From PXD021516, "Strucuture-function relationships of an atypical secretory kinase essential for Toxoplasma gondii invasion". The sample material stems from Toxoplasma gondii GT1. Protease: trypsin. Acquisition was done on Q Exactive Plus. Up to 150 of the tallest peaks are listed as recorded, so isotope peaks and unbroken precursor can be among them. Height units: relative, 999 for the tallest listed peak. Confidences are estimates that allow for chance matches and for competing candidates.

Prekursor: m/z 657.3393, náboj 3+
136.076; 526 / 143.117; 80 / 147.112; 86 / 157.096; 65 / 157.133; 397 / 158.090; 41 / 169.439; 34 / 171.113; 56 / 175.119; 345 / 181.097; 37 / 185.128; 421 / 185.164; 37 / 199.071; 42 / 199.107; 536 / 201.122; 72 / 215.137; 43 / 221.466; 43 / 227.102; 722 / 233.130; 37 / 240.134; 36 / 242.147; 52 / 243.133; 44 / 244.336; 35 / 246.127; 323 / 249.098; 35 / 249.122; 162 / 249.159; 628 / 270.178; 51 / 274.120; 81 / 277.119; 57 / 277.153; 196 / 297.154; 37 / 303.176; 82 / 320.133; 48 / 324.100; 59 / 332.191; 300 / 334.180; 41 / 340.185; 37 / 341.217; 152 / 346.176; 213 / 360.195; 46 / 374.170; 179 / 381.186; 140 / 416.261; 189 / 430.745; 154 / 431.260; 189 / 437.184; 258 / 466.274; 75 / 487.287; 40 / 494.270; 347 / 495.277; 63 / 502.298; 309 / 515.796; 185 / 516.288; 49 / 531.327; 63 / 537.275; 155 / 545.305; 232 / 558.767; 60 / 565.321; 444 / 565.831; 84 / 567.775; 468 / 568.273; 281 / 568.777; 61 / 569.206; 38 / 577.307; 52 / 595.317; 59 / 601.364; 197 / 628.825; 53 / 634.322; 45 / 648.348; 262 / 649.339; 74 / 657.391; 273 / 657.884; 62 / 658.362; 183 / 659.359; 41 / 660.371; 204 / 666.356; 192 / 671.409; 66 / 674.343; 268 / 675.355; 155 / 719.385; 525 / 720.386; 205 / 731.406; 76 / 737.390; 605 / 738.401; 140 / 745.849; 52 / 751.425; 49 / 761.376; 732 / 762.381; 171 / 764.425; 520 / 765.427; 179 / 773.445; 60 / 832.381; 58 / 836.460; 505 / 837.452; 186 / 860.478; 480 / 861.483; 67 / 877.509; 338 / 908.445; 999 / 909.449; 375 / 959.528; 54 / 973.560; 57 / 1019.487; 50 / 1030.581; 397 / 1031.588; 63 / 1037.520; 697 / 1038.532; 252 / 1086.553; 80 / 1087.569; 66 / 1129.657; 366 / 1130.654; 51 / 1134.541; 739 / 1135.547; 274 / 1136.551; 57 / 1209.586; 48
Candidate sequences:
* AATHLATAVPEFSEELQR (prob. 95%)
PTMs: none; Theoretical neutral mass: 1968.9905 Da; Error: +2.8 ppm; Share of listed intensity explained: 39%; Bonds covered: 12 of 17; Neutral mass: 1968.996 Da; Order not shown by the fragments: A1-H4, A6-T7, P10-E11
Interpreted peaks: 158.09 y1-NH3, 175.12 y1, 303.18 y2, 360.20 b8-H2O++, 374.17 internal PEF, 381.19 b4, 416.26 y3, 466.27 a5, 494.27 b5, 495.28 b5 isotope, 545.31 y4, 558.77 y9-H2O++, 567.78 y9++, 568.27 y9++ isotope, 568.78 y9++ 2nd isotope, 648.35 b7-H2O, 666.36 b7, 674.34 y5, 719.39 b8-H2O, 720.39 b8-H2O isotope, 737.39 b8, 761.38 y6, 762.38 y6 isotope, 836.46 b9, 908.45 y7, 909.45 y7 isotope, 1019.49 y8-H2O, 1134.54 y9, 1135.55 y9 isotope, 1136.55 y9 2nd isotope